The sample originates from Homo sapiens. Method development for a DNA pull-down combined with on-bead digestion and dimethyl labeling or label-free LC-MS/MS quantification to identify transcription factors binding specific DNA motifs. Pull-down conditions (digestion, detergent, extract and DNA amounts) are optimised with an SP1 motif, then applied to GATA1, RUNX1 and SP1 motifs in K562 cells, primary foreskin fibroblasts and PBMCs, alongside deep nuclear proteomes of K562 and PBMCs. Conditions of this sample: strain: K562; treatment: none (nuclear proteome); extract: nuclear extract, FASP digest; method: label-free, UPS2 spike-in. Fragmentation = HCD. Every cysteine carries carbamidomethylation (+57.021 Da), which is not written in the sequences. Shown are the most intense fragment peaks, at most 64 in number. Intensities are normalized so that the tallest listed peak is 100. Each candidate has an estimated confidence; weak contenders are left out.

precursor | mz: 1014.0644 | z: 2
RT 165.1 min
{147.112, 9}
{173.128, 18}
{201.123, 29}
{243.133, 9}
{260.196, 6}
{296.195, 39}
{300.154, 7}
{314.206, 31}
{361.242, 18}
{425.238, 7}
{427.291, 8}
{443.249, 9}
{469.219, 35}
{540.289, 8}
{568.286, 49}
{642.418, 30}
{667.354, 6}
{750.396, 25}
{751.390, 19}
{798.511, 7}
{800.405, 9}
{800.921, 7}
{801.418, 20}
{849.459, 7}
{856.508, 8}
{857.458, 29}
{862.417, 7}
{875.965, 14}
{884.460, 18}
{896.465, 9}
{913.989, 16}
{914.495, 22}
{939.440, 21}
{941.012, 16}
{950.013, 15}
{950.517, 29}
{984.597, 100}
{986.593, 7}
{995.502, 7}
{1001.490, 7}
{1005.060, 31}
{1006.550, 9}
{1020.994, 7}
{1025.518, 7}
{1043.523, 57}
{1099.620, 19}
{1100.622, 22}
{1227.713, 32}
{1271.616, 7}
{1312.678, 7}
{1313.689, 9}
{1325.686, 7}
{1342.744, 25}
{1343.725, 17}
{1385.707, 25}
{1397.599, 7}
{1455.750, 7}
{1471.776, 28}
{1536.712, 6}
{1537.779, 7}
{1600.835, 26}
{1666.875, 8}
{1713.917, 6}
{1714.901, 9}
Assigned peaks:
| m/z | ion |
|---|---|
| 147.112 | y(1) |
| 260.196 | y(2) |
| 361.242 | y(3) |
| 642.418 | y(6) |
| 798.511 | y(7) |
| 984.597 | y(8) |
| 1099.620 | y(9) |
| 1227.713 | y(10) |
| 1342.744 | y(11) |
| 1471.776 | y(12) |
| 1600.835 | y(13) |
| 800.921 | y(13)++ |
| 1713.917 | y(14) |
| 857.458 | y(14)++ |
| 913.989 | y(15)++ |
| 201.123 | b(2) |
| 314.206 | b(3) |
| 427.291 | b(4) |
| 800.405 | b(7) |
| 1043.523 | b(9) |
| 1385.707 | b(11) |
| 1666.875 | b(14) |
| 884.460 | b(15)++ |
| 941.012 | b(16)++ |
| 296.195 | b(3)-H2O |
| 667.354 | b(6)-H2O |
| 1025.518 | b(9)-H2O |
| 875.965 | b(15)-NH3++ |
| 173.128 | a(2) |
| 1005.060 | precursor-H2O++ |
| 243.133 | internal-LE |
| 443.249 | internal-SILE |
| 914.495 | y(15)++ iso1 |
| 1100.622 | y(9) iso1 |
Candidate sequences:
#1 LSILEEDKDWRPAITIK (prob. 0.99)
PTMs: none
Monoisotopic mass: 2026.1099 Da
Backbone bonds with an ion: 13 of 16
Organism: Homo sapiens
Observed mass: 2026.114 Da
Stretches of unproven order: L1-S2, P12-I14